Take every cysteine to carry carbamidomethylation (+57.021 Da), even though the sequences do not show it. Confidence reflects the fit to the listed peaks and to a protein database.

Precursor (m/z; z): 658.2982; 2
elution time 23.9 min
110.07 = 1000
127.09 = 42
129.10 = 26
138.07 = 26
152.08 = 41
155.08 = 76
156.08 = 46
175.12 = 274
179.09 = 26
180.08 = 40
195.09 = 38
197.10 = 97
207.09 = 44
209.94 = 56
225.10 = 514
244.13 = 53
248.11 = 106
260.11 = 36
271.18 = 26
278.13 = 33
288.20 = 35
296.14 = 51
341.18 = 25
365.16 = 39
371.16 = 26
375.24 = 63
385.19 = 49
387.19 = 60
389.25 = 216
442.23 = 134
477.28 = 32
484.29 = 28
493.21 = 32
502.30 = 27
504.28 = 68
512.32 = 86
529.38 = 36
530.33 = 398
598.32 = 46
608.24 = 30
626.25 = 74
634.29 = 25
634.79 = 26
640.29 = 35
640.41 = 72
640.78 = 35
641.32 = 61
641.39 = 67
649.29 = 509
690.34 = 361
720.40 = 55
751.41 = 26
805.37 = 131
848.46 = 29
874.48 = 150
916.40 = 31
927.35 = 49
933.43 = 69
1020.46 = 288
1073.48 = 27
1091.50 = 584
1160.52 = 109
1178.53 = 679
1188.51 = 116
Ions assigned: 110.07 is imm(H), 1178.53 is y11+, 1091.50 is y10+, 225.10 is b2+, 649.29 is precursor-H2O++, 690.34 is y6+, 1020.46 is y9+, 175.12 is y1+, 389.25 is y3+, 805.37 is y7+, 1160.52 is y11-H2O+, 197.10 is a2+, 626.25 is b6+, 933.43 is y8+, 504.28 is y4+, 296.14 is b3+, 927.35 is b9+, 207.09 is b2-H2O+, 365.16 is b4-H2O+, 288.20 is y2+, 278.13 is b3-H2O+, 493.21 is b5-H2O+, 916.40 is y8-NH3+, 608.24 is b6-H2O+, 1073.48 is y10-H2O+, 271.18 is y2-NH3+
Peptide: HSASQDGQ(+0.98)DTIR
Estimated confidence: firm, 99%
Mods: deamidation on Q8
Chemical formula: C51H82N18O23
Theoretical neutral mass: 1314.5800 Da
Precursor error: +1.4 ppm
Share of listed intensity explained: 70%
Bond coverage: 10 of 11
Protein match: Filaggrin (FLG, P20930)

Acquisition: The sample originates from Homo sapiens. Experimental condition: material: stimulated saliva; extract: LysC and trypsin digest; method: nano-LC C18 reversed phase, Q Exactive HF, top12 DDA HCD. enzyme=trypsin. How were the ions fragmented? By HCD.